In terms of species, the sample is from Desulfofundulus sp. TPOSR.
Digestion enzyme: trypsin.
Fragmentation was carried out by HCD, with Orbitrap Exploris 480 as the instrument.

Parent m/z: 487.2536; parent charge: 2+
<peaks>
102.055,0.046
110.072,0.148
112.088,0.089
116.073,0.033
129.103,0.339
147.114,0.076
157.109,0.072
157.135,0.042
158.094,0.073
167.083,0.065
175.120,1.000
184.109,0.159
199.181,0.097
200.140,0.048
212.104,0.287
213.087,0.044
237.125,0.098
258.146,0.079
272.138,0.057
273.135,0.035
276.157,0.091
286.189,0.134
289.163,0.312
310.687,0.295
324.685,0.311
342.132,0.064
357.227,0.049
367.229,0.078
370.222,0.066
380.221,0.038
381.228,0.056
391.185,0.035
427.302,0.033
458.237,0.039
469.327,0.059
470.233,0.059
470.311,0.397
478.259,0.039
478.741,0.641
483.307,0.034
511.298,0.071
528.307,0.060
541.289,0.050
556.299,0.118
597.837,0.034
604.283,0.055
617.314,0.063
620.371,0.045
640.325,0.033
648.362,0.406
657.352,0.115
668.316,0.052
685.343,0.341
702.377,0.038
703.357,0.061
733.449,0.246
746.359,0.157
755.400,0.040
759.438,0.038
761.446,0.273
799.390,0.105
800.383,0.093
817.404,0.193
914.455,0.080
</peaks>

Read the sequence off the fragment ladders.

The precursor's neutral mass is 972.493 Da, given m/z 487.2536 and charge 2+.

The y-ion series, read from the C-terminus, with a start of 19.018 (water plus a proton):
y1 175.120: +156.102 = R
y2 289.163: +114.043 = N
y4 604.283: +315.120 = maybe E + W; order not shown
y5 703.357: +99.074 = V
y6 817.404: +114.047 = N
From the final y ion to the whole peptide (MH+): 156.10 = R

b series, reading in from the N-terminus, initial value a proton (1.007):
b ion 370.222: +369.215 = a gap, not read here
b ion 556.299: +186.077 = W
b ion 685.343: +129.044 = E
b ion 799.390: +114.047 = N
How far from the last b ion to MH+ minus water? 156.10 = R

Matched to RNVWENR, 972.489 Da calc.

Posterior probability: 99%
Peak annotations: 175.120 y1 | 289.163 y2 | 604.283 y4 | 703.357 y5 | 817.404 y6 | 370.222 b3 | 556.299 b4 | 685.343 b5 | 799.390 b6 | 157.109 y1-H2O | 158.094 y1-NH3 | 272.138 y2-NH3 | 668.316 b5-NH3 | 528.307 a4 | 657.352 a5 | 478.741 precursor-NH3^2+ | 102.055 immonium E | 112.088 immonium R-NH3